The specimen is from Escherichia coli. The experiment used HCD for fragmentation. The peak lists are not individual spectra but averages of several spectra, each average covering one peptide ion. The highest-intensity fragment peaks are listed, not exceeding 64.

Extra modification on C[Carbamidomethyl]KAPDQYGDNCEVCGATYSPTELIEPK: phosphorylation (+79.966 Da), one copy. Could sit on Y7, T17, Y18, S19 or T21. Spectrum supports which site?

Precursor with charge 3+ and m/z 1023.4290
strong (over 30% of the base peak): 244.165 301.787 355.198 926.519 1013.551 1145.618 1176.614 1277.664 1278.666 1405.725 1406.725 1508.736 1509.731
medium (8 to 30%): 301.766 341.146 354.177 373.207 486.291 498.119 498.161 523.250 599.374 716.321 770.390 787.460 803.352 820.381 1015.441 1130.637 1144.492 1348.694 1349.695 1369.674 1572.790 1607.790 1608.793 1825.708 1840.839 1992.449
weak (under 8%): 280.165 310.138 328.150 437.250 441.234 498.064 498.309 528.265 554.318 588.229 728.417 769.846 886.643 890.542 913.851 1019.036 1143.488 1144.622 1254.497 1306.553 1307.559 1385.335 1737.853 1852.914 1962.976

Judged by y(11) at 1277.664, y(13) at 1405.725 and y(14) at 1508.736, the fit is to Y7 and not to T17. Y7 accounts for y(10) at 1176.614, y(11) at 1277.664 and y(14) at 1508.736, which Y18 cannot do. Take y(9) at 1013.551, y(10) at 1176.614 and y(14) at 1508.736: this evidence fits Y7 and not S19. The modified site is Y7, giving C[Carbamidomethyl]KAPDQY[Phospho]GDNCEVCGATYSPTELIEPK.

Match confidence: 99%
Peak assignments: 244.165 [y(2)]; 1509.731 [y(14) iso1]; 1278.666 [y(11) iso1]; 926.519 [y(8)]; 1508.736 [y(14)]; 1176.614 [y(10)]; 1013.551 [y(9)]; 1277.664 [y(11)]; 355.198 [y(3)-H2O]; 1406.725 [y(13) iso1]; 1405.725 [y(13)]; 1608.793 [y(15) iso1]; 373.207 [y(3)]; 599.374 [y(5)]; 1607.790 [y(15)]; 1349.695 [y(12) iso1]; 1348.694 [y(12)]; 486.291 [y(4)]; 341.146 [internal PDQ]; 441.234 [internal PTEL]; 328.150 [internal PTE]; 728.417 [y(6)]; 554.318 [internal PTELI]; 310.138 [internal PTE-H2O]